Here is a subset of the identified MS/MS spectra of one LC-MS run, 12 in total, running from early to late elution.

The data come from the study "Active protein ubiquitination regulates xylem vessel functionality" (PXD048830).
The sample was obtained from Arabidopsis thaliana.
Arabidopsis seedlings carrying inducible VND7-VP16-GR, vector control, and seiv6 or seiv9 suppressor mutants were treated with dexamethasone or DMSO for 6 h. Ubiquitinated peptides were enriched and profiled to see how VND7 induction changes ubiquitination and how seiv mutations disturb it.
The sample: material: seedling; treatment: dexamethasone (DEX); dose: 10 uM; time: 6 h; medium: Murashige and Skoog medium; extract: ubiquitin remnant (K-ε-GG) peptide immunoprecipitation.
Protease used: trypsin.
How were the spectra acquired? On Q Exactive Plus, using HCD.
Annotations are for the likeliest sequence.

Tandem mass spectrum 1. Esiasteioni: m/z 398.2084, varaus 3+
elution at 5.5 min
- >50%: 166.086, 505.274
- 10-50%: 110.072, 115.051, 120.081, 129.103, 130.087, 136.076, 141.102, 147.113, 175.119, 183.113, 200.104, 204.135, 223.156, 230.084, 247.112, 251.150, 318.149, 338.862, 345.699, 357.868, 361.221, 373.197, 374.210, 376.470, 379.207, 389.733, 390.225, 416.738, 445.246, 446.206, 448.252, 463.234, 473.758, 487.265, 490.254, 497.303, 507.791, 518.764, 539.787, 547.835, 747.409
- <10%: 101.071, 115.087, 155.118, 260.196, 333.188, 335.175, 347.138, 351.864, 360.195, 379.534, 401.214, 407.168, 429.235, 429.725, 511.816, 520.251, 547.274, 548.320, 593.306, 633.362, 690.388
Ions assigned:
175.119	y1
361.221	y3
448.252	y4
505.274	y5
747.409	y6
374.210	y6^2+
473.758	y8^2+
547.274	y9^2+
247.112	b2
318.149	b3
446.206	b4
487.265	y5-H2O
429.235	y7-H2O^2+
429.725	y7-NH3^2+
183.113	b2-CH4SO
347.138	M(+15.99)AQ internal
101.071	immonium Q
Suggested sequence: VM(+15.99)AQK(+114.04)GSSVR
Confidence: high
Explained intensity: 32%
Precursor neutral mass: 1191.603 Da

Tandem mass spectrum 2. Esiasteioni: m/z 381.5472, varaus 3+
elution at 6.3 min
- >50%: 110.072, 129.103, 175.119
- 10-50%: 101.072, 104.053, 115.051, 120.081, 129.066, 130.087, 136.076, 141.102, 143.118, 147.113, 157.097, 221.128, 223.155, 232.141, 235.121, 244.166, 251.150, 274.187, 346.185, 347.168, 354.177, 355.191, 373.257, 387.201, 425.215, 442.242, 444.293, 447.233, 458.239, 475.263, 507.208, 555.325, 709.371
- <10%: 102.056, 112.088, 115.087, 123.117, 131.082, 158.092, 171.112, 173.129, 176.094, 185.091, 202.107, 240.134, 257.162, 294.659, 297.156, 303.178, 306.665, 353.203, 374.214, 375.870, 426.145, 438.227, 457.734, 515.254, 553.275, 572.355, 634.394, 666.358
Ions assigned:
175.119	y1
274.187	y2
373.257	y3
444.293	y4
572.355	y5
158.092	y1-NH3
257.162	y2-NH3
555.325	y5-NH3
354.177	b2-H2O
425.215	b3-H2O
553.275	b4-H2O
102.056	a1
375.870	parent-NH3^3+
442.242	K(+114.04)AQ internal
101.072	immonium Q
112.088	immonium R-NH3
Suggested sequence: EK(+114.04)AQQAVVR
Confidence: high
Explained intensity: 30%
Precursor neutral mass: 1141.620 Da

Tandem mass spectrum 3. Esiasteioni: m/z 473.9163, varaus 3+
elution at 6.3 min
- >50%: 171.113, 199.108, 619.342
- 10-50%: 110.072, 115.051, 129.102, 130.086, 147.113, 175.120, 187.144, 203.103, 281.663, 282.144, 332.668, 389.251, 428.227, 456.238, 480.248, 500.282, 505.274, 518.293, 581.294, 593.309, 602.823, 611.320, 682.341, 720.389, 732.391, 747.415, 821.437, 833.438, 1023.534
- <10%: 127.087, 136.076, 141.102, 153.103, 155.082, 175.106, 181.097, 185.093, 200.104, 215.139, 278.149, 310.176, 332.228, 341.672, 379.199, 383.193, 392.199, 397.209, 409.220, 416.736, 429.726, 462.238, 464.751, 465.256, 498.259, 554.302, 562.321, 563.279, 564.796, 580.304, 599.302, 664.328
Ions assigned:
147.113	y1
389.251	y2
518.293	y3
619.342	y4
310.176	y4^2+
720.389	y5
821.437	y6
1023.534	y8
611.320	y10^2+
199.108	b2
397.209	b4
498.259	b5
599.302	b6
129.102	y1-H2O
130.086	y1-NH3
500.282	y3-H2O
181.097	b2-H2O
278.149	b3-H2O
379.199	b4-H2O
480.248	b5-H2O
581.294	b6-H2O
682.341	b7-H2O
171.113	a2
185.093	TT-H2O internal
203.103	TT internal
Suggested sequence: TPPTTTTTTEK(+114.04)K
Confidence: fairly high
Explained intensity: 58%
Precursor neutral mass: 1418.727 Da

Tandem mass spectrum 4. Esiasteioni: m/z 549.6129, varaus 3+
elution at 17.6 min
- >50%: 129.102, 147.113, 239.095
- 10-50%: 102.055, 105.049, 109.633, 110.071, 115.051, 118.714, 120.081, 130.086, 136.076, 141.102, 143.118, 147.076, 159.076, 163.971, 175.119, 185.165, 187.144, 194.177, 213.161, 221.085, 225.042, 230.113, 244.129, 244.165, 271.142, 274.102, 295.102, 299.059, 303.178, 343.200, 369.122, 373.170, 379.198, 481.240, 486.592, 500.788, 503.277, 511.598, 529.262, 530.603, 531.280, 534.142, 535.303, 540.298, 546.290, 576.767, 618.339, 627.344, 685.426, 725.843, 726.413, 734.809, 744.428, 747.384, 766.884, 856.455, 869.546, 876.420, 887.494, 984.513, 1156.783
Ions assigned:
147.113	y1
618.339	y6
747.384	y7
876.420	y8
244.129	b2
529.262	b5
129.102	y1-H2O
130.086	y1-NH3
102.055	immonium E
Suggested sequence: KDDAVK(+114.04)EEGLATEK
Confidence: fairly high
Explained intensity: 22%
Precursor neutral mass: 1645.817 Da

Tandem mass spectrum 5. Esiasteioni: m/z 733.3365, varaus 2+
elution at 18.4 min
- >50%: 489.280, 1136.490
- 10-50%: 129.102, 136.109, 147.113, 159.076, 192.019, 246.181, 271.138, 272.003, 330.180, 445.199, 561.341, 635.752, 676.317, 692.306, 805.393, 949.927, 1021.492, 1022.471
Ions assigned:
147.113	y1
246.181	y2
692.306	y6
805.393	y7
1136.490	y10
330.180	b2
445.199	b3
129.102	y1-H2O
Suggested sequence: SK(+114.04)DSELSEDDVK
Confidence: high
Explained intensity: 50%
Precursor neutral mass: 1464.658 Da

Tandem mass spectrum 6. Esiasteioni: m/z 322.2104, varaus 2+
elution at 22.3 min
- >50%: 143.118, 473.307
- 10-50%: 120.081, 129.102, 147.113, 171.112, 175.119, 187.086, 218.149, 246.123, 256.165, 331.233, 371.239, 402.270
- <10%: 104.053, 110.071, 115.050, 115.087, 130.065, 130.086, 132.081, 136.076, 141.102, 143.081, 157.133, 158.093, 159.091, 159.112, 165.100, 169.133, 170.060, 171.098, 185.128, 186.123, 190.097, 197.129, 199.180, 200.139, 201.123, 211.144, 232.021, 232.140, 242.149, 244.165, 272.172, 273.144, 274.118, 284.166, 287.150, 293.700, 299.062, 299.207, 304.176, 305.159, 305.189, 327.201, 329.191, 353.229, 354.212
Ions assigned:
147.113	y1
218.149	y2
331.233	y3
402.270	y4
473.307	y5
293.700	y6^2+
171.112	b2
242.149	b3
129.102	y1-H2O
130.086	y1-NH3
200.139	y2-H2O
201.123	y2-NH3
143.118	a2
115.087	AA-CO internal
143.081	AA internal
157.133	LA-CO internal
185.128	LA internal
256.165	LAA internal
327.201	AALA internal
Suggested sequence: GLAALAK
Confidence: high
Explained intensity: 64%
Precursor neutral mass: 642.406 Da

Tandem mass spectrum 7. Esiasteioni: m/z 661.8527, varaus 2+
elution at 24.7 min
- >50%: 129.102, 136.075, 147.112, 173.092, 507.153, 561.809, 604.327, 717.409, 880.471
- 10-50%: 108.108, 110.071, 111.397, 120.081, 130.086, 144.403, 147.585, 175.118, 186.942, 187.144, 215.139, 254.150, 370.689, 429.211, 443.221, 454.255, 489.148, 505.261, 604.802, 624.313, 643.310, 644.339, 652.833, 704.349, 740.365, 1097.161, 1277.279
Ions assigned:
147.112	y1
505.261	y5
604.327	y6
717.409	y7
880.471	y8
561.809	y9^2+
443.221	b3
129.102	y1-H2O
130.086	y1-NH3
173.092	a2
136.075	immonium Y
Suggested sequence: AEK(+114.04)YIVEAASK
Confidence: high
Explained intensity: 49%
Precursor neutral mass: 1321.691 Da

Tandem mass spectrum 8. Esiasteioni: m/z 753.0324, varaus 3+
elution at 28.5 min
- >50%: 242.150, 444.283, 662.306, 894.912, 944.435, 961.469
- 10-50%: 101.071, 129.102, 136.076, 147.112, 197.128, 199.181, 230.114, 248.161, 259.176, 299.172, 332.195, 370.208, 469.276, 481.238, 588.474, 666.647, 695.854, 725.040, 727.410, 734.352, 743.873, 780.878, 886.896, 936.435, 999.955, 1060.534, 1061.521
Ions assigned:
147.112	y1
332.195	y4
662.306	y7
961.469	y9
481.238	y9^2+
1060.534	y10
894.912	y17^2+
944.435	y18^2+
242.150	b3
370.208	b4
469.276	b5
129.102	y1-H2O
999.955	y19-NH3^2+
101.071	a2
299.172	GLQ internal
Suggested sequence: AGLQVDNGANEQVGK(+114.04)SDQGGAK
Confidence: fairly high
Explained intensity: 58%
Precursor neutral mass: 2256.075 Da

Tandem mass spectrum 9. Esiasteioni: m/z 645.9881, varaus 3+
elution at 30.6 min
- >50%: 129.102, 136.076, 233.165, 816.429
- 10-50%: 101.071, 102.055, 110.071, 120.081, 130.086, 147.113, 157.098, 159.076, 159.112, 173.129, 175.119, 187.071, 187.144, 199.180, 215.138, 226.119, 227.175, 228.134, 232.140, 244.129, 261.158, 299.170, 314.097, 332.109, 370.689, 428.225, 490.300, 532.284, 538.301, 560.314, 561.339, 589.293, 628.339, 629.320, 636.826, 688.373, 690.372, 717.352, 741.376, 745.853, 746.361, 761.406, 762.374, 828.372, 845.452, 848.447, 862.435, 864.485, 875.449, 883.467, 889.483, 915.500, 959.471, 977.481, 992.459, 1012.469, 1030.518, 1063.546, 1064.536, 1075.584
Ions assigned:
147.113	y1
490.300	y3
561.339	y4
690.372	y5
761.406	y6
848.447	y7
977.481	y8
875.449	y15^2+
187.071	b2
959.471	b9
129.102	y1-H2O
130.086	y1-NH3
828.372	b8-H2O
159.076	a2
314.097	TDD-H2O internal
332.109	TDD internal
102.055	immonium E
Suggested sequence: DATDDKVTIESAEATK(+114.04)K
Confidence: high
Explained intensity: 30%
Precursor neutral mass: 1934.942 Da

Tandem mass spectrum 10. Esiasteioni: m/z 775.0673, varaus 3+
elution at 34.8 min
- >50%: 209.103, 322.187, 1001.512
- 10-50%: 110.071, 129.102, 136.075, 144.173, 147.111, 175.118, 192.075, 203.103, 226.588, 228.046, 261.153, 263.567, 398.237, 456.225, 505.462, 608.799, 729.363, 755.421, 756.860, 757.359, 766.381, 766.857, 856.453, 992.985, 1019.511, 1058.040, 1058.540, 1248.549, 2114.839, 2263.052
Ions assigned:
175.118	y1
456.225	y4
755.421	y7
856.453	y8
1019.511	y9
1001.512	y18^2+
1058.040	y19^2+
209.103	b2
322.187	b3
992.985	y18-NH3^2+
110.071	immonium H
136.075	immonium Y
1058.540	y19^2+ M+1
Suggested sequence: AHLPTSVNANGK(+114.04)YTSLVGHSR
Confidence: fairly high
Explained intensity: 56%
Precursor neutral mass: 2322.180 Da

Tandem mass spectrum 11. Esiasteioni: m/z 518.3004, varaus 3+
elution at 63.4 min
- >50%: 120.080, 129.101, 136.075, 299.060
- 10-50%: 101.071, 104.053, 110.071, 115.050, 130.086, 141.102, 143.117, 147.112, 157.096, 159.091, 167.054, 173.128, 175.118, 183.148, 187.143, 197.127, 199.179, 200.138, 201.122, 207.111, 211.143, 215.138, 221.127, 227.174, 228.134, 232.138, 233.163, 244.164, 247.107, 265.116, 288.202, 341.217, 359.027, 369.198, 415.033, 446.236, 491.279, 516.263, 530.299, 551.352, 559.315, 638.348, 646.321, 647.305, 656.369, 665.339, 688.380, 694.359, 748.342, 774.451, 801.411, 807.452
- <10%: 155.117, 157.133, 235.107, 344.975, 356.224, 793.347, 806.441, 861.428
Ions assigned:
147.112	y1
244.164	y2
341.217	y3
551.352	y5
129.101	y1-H2O
130.086	y1-NH3
101.071	immonium Q
136.075	immonium Y
Suggested sequence: NK(+114.04)YQIQIPLPPK
Confidence: fairly high
Explained intensity: 21%
Precursor neutral mass: 1551.879 Da

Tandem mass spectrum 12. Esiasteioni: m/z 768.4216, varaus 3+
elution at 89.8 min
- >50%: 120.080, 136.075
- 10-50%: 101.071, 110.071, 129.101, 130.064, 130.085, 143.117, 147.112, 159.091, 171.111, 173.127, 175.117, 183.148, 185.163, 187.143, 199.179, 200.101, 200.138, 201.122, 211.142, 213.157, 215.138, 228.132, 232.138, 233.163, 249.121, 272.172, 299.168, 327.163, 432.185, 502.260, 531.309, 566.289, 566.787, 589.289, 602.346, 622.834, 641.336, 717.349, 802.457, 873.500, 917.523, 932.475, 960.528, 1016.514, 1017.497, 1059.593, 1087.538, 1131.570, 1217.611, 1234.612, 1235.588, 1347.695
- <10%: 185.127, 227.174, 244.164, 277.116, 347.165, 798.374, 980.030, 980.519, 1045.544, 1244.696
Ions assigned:
147.112	y1
531.309	y5
602.346	y6
802.457	y8
873.500	y9
960.528	y10
1059.593	y11
249.121	b2
932.475	b7
502.260	b8^2+
1131.570	b9
566.289	b9^2+
622.834	b10^2+
129.101	y1-H2O
130.085	y1-NH3
299.168	VAQ internal
101.071	immonium Q
120.080	immonium F
566.787	b9^2+ M+1
Suggested sequence: FTNK(+114.04)DIVAQIVSASIAGDIVK
Confidence: high
Explained intensity: 37%
Precursor neutral mass: 2302.243 Da